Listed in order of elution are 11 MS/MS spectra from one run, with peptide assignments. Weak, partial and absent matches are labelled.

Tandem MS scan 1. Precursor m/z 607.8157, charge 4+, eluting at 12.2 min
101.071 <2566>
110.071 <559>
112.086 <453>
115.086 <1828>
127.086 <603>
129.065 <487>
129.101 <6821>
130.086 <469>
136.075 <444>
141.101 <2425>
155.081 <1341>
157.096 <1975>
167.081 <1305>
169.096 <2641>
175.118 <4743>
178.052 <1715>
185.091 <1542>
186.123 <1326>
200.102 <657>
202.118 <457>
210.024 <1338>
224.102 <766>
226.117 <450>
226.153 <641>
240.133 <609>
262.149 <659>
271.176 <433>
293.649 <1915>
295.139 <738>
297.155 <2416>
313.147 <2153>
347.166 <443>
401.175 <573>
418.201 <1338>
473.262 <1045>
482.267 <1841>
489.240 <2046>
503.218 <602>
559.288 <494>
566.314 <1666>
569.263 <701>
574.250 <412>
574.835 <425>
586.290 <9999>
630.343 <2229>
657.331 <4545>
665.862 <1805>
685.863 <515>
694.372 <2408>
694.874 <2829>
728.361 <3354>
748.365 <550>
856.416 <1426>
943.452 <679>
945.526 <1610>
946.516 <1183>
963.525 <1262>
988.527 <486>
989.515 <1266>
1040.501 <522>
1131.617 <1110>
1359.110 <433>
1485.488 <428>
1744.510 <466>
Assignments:
175.118,y1
347.166,y3
418.201,y4
489.240,y5
586.290,y6
293.649,y6^2
657.331,y7
728.361,y8
856.416,y9
943.452,y10
1040.501,y11
271.176,b3
963.525,b10
482.267,b10^2
1131.617,b12
566.314,b12^2
630.343,b13^2
665.862,b14^2
694.372,b15^2
401.175,y4-NH3
569.263,y6-NH3
127.086,b3-H2O^2
945.526,b10-H2O
946.516,b10-NH3
473.262,b10-H2O^2
685.863,b15-NH3^2
129.065,int. AG
141.101,int. AP-CO
155.081,int. GP
157.096,int. PS-CO
167.081,int. PS-H2O
169.096,int. AP
185.091,int. PS
200.102,int. AQ
226.117,int. AGP
240.133,int. AAP
295.139,int. PSQ-H2O
297.155,int. PAQ
313.147,int. PSQ
101.071,Q immonium
112.086,R-NH3 immonium
694.874,b15^2+i
Proposed peptide: KAAPRPSAPSPAQAGPSQAAPAAGDR via the M+1 peak
Confidence in the match: confident, 99%
Modifications: none | Chemical formula: C102H167N35O34

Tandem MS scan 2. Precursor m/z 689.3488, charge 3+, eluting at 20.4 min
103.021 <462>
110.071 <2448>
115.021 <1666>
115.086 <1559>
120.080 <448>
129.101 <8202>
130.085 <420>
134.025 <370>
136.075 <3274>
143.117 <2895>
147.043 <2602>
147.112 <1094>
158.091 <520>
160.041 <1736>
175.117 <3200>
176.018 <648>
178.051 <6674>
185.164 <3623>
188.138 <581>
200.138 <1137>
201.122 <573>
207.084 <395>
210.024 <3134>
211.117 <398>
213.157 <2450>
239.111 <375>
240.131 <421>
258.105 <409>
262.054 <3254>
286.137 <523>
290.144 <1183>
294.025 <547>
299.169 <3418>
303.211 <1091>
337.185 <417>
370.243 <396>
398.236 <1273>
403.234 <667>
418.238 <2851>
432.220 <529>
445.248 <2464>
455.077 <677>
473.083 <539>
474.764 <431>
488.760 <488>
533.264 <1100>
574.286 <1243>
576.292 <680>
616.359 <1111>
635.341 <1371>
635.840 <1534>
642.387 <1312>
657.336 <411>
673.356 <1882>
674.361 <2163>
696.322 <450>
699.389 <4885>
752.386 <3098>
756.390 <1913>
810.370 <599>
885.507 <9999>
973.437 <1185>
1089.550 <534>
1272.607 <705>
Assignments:
147.112,y1
303.211,y2
418.238,y3
533.264,y4
696.322,y5
810.370,y6
973.437,y7
1272.607,y10
200.138,b2
129.101,y1-H2O
130.085,y1-NH3
432.220,b8-H2O^2
488.760,b9-H2O^2
110.071,H immonium
136.075,Y immonium
Proposed peptide: AKEQVTHSLVYNYN[Deamidated]DRK
Confidence in the match: fairly confident, 90%
Modifications: deamidation on N14 | Chemical formula: C90H140N26O30

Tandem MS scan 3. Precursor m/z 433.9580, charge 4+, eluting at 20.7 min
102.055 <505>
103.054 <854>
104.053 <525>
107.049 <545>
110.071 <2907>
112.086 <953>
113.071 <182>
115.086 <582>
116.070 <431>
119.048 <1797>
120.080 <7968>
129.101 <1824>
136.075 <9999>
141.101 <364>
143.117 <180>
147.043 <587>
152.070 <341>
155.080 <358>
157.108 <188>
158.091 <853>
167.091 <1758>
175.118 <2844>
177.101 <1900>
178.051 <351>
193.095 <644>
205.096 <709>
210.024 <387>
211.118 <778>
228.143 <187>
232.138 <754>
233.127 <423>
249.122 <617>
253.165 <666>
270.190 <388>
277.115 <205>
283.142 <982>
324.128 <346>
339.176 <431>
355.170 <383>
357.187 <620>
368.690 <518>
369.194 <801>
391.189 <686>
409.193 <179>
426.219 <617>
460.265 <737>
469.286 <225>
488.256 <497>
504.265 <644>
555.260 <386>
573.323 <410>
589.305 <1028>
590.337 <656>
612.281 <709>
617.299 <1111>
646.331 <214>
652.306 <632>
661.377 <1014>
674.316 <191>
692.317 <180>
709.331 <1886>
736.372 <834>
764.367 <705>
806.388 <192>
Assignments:
175.118,y1
232.138,y2
426.219,y3
555.260,y4
612.281,y5
709.331,y6
355.170,y6^2
806.388,y7
764.367,b6
157.108,y1-H2O
158.091,y1-NH3
409.193,y3-NH3
205.096,y3-NH3^2
283.142,a2
736.372,a6
155.080,int. PG
228.143,int. AR
249.122,int. FE-CO
277.115,int. FE
324.128,int. EH[Carbamidomethyl]
339.176,int. EAR-H2O
357.187,int. EAR
488.256,int. ARPY
102.055,E immonium
110.071,H immonium
112.086,R-NH3 immonium
120.080,F immonium
136.075,Y immonium
Proposed peptide: YFEARPYPPGEH[Carbamidomethyl]GR
Confidence in the match: leaning, 70%
Alternatives: another sequence or form (doubtful, 30%)

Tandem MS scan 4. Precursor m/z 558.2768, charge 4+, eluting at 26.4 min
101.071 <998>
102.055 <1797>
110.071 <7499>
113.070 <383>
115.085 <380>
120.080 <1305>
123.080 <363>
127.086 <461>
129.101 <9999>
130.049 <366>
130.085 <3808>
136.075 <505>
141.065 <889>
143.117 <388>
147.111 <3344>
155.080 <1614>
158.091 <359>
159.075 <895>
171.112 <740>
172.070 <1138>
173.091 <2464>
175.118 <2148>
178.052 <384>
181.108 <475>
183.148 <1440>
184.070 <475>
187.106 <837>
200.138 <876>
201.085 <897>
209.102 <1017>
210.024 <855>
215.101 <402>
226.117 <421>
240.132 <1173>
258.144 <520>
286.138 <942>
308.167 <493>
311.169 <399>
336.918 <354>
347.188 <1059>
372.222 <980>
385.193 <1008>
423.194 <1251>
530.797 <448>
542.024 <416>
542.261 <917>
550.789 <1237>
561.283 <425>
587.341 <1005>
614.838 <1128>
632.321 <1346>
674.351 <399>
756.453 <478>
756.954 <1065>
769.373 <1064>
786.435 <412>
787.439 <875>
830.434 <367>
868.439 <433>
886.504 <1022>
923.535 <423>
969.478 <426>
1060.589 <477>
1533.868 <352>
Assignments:
147.111,y1
347.188,y3
561.283,y5
632.321,y6
769.373,y7
385.193,y7^2
868.439,y8
969.478,y9
129.101,y1-H2O
130.085,y1-NH3
258.144,y2-H2O
141.065,b2-CH4SO
542.024,precursor-CH4SO^4
286.138,int. AVD
308.167,int. VHA
423.194,int. HAVD
101.071,Q immonium
102.055,E immonium
110.071,H immonium
Proposed peptide: M[Oxidation]GNERVTTQNLTVHAVDAEK via the M+1 peak
Confidence in the match: fairly confident, 90%
Modifications: oxidation on M1 | Chemical formula: C91H153N29O34S

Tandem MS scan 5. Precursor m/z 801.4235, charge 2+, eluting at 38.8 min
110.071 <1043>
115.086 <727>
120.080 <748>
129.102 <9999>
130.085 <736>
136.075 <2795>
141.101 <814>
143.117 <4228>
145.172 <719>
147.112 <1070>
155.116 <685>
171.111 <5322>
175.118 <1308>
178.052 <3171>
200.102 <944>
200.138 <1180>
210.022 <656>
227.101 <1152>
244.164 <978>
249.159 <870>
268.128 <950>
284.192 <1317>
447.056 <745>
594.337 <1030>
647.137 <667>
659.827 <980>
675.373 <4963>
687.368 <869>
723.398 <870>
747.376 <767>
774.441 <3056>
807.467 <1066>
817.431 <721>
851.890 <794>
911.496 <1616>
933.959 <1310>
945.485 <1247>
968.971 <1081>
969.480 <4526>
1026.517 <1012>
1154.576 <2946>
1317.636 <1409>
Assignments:
175.118,y1
675.373,y6
774.441,y7
911.496,y8
1026.517,y9
1154.576,y11
1317.636,y12
171.111,b2
284.192,b3
143.117,a2
110.071,H immonium
136.075,Y immonium
Proposed peptide: AVLYGADHVSLQTAR via the M+1 peak
Confidence in the match: confident, 99%
Modifications: none | Chemical formula: C70H113N21O22

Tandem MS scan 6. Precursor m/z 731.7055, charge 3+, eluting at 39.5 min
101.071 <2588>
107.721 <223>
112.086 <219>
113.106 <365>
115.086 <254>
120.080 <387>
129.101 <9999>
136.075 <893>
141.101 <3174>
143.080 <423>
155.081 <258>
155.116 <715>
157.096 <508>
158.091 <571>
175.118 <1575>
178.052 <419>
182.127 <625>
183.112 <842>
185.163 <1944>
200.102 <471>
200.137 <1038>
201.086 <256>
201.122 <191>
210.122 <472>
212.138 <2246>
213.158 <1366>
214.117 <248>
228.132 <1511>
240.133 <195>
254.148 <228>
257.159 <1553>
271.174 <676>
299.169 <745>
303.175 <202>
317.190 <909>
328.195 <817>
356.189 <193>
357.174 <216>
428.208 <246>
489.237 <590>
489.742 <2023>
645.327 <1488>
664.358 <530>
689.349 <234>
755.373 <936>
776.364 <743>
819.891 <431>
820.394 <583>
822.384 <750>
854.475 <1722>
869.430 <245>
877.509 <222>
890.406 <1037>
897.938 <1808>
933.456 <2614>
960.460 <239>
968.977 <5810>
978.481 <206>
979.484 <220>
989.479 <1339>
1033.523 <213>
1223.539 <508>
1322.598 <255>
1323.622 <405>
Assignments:
175.118,y1
303.175,y3
822.384,y8
978.481,y9
489.742,y9^2
755.373,y14^2
819.891,y15^2
869.430,y16^2
897.938,y17^2
933.456,y18^2
968.977,y19^2
257.159,b2
328.195,b3
158.091,y1-NH3
1223.539,y11-NH3
960.460,y19-NH3^2
240.133,b2-NH3
120.080,b2-H2O^2
101.071,a1
115.086,int. AA-CO
129.101,int. GV-CO
143.080,int. AA
157.096,int. GV
200.102,int. AAG
200.137,int. KA
201.086,int. EA
228.132,int. AGV
271.174,int. KAA
299.169,int. AAGV
357.174,int. AGVE
112.086,R-NH3 immonium
136.075,Y immonium
820.394,y15^2+i
979.484,y9+i
Proposed peptide: [Carbamidomethyl]-AKAAGVEAVVFDRGGNQYAGR
Confidence in the match: doubtful, 35%
Alternatives: AK[Carbamidomethyl]AAGVEAVVFDRGGNQYAGR (doubtful, 35%); another sequence or form (doubtful, 30%)
The peaks do not settle the modification site.

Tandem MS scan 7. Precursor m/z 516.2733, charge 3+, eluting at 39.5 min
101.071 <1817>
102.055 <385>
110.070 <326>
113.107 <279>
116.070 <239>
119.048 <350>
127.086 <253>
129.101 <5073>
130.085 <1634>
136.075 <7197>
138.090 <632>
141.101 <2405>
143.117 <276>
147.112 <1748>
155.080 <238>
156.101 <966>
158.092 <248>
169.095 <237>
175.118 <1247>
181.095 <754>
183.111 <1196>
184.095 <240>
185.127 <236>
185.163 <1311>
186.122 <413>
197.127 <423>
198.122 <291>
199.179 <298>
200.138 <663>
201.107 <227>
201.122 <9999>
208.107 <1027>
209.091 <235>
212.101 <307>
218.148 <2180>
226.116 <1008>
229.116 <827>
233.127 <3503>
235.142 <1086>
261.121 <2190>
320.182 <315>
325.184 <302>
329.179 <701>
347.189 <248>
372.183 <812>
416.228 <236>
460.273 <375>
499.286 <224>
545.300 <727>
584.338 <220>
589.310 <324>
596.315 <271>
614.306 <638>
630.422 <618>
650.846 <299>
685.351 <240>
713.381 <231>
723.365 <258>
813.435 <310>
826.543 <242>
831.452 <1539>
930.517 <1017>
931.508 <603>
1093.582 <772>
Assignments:
147.112,y1
218.148,y2
347.189,y3
460.273,y4
589.310,y5
831.452,y7
416.228,y7^2
930.517,y8
1093.582,y9
229.116,b2
129.101,y1-H2O
130.085,y1-NH3
200.138,y2-H2O
813.435,y7-H2O
650.846,y11-H2O^2
201.122,a2
329.179,a3
198.122,int. QP-CO
226.116,int. QP
233.127,int. PY-CO
261.121,int. PY
372.183,int. GK[Carbamidomethyl]E
101.071,Q immonium
102.055,E immonium
136.075,Y immonium
Proposed peptide: DLQPYVGK[Carbamidomethyl]ELEAK
Confidence in the match: leaning, 70%
Alternatives: another sequence or form (doubtful, 30%)

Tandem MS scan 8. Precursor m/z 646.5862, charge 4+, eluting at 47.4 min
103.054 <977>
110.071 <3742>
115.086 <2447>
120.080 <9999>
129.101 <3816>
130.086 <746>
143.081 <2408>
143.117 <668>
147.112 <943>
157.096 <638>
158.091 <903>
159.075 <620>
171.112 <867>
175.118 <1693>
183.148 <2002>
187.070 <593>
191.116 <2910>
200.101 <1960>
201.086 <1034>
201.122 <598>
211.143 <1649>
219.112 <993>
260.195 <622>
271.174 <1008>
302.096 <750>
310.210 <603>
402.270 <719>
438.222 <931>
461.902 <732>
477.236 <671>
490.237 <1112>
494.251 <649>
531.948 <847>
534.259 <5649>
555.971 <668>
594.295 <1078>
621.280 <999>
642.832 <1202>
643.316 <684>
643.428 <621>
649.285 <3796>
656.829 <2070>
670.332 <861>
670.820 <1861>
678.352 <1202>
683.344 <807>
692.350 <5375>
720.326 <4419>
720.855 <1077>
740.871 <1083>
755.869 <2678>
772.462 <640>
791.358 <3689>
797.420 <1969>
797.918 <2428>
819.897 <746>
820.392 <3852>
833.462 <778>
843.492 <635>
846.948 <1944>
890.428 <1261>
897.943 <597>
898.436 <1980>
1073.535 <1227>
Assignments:
175.118,y1
477.236,y4
534.259,y5
649.285,y6
720.326,y7
791.358,y8
890.428,y9
171.112,b2
656.829,b11^2
438.222,b11^3
692.350,b12^2
461.902,b12^3
740.871,b13^2
494.251,b13^3
797.420,b14^2
531.948,b14^3
846.948,b15^2
158.091,y1-NH3
683.344,b12-H2O^2
143.117,a2
115.086,int. AA-CO
143.081,int. AA
159.075,int. GE-CO
183.148,int. PL-CO
187.070,int. GE
201.122,int. VT
211.143,int. PL
302.096,int. GED
310.210,int. PLV
110.071,H immonium
120.080,F immonium
797.918,b14^2+i
Proposed peptide: LGEDKREVTFHAPLVVAADGNSTR via the M+1 peak
Confidence in the match: confident, 99%
Modifications: none | Chemical formula: C111H180N34O37

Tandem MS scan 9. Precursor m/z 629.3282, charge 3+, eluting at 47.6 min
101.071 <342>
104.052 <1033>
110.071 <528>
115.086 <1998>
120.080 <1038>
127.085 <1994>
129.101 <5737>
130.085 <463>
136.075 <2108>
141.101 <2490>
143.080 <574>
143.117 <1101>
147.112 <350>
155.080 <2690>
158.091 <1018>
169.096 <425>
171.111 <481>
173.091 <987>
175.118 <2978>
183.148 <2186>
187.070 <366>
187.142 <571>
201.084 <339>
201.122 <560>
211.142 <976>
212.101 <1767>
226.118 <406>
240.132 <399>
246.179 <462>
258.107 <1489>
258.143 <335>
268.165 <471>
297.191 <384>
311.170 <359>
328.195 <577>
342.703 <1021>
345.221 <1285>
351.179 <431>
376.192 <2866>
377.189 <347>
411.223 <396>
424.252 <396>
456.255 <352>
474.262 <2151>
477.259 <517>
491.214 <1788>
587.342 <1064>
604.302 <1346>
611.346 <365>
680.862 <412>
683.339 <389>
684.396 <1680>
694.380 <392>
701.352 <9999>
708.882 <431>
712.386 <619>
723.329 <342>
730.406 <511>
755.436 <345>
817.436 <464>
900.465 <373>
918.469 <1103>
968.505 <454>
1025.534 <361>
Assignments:
175.118,y1
376.192,y3
491.214,y4
604.302,y5
701.352,y6
351.179,y6^2
968.505,y9
1025.534,y10
328.195,b3
730.406,b7
918.469,b9
158.091,y1-NH3
683.339,y6-H2O
240.132,b2-NH3
120.080,b2-H2O^2
311.170,b3-NH3
424.252,b4-NH3
611.346,b6-H2O
712.386,b7-H2O
900.465,b9-H2O
212.101,int. GPG
268.165,int. PGI
104.052,M immonium
Proposed peptide: [Carbamidomethyl]-KAALSTTMGPGIPLDSNR
Confidence in the match: leaning, 65%
Alternatives: K[Carbamidomethyl]AALSTTMGPGIPLDSNR (doubtful, 5%); another sequence or form (doubtful, 30%)
The peaks do not settle the modification site.

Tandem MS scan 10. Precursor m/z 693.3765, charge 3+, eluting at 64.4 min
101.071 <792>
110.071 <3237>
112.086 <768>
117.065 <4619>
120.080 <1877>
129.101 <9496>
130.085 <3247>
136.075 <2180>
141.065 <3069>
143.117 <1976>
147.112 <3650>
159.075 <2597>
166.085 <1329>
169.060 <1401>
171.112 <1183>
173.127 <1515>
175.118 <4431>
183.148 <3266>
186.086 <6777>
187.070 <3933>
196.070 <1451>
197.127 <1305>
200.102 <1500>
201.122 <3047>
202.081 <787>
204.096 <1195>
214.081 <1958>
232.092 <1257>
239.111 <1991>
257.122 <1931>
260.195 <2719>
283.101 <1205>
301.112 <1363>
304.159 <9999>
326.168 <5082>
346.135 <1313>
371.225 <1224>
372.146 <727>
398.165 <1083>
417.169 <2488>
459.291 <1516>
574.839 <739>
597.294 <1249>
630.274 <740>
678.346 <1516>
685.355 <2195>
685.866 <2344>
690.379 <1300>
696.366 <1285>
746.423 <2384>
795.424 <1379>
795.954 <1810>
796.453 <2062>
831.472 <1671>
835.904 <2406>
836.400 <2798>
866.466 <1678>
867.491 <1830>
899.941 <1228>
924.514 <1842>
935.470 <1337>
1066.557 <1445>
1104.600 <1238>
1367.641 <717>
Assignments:
147.112,y1
260.195,y2
459.291,y4
574.839,y10^2
746.423,y13^2
795.954,y14^2
831.472,y15^2
232.092,b2
346.135,b3
417.169,b4
129.101,y1-H2O
130.085,y1-NH3
371.225,y3-NH3
214.081,b2-H2O
117.065,a1
204.096,a2
257.122,int. NAA
101.071,Q immonium
112.086,R-NH3 immonium
136.075,Y immonium
796.453,y14^2+i
Proposed peptide: [Carbamidomethyl]-SSNAAVLTEYRGLTVAQLK
Confidence in the match: leaning, 75%
Alternatives: another sequence or form (doubtful, 25%)

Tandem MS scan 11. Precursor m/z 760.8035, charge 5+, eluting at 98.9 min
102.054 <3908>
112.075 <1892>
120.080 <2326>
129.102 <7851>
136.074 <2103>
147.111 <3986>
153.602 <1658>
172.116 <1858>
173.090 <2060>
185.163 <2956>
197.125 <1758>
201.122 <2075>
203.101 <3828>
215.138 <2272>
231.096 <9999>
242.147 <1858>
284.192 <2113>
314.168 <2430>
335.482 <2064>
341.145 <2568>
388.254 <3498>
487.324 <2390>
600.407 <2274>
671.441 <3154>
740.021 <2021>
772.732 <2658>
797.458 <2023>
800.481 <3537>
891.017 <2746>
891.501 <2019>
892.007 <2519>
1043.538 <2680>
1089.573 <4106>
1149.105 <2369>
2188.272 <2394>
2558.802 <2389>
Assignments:
147.111,y1
388.254,y3
487.324,y4
600.407,y5
671.441,y6
800.481,y7
231.096,b2
772.732,b21^3
1043.538,b29^3
129.102,y1-H2O
203.101,a2
314.168,int. IEA
341.145,int. PNE
102.054,E immonium
Proposed peptide: TEGVIPSRELSIKHDVDPNEVVAVGDEIEALVLQK via the M+1 peak
Confidence in the match: tentative, 50%
Alternatives: TEGVIPSRELSIKHDVDPN[Deamidated]EVVAVGDEIEALVLQK (doubtful, 10%); another sequence or form (tentative, 40%)
The 1 Da shift has two readings: isotope or deamidation.

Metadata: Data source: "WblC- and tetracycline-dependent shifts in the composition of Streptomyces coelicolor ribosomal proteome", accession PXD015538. The biological material was derived from Streptomyces coelicolor A3(2). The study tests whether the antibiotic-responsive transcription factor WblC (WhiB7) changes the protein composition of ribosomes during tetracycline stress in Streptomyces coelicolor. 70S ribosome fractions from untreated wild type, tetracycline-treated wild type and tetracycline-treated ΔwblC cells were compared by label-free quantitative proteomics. YEME cultures treated with 0.25 µg/ml tetracycline for 2 h; 70S ribosomes purified by sucrose gradient, urea denatured, reduced, alkylated, trypsin digested, C18 cleaned; nanoLC C18 100 min gradient, Q Exactive HCD, label-free quantification in MaxQuant. Sample conditions: strain: A3(2); material: 70S ribosome fraction; genotype: wblC deletion mutant; treatment: tetracycline; dose: 0.25 µg/ml; time: 2 h. Enzymatic digestion was performed using trypsin. Note that the data were acquired on Q Exactive with HCD fragmentation.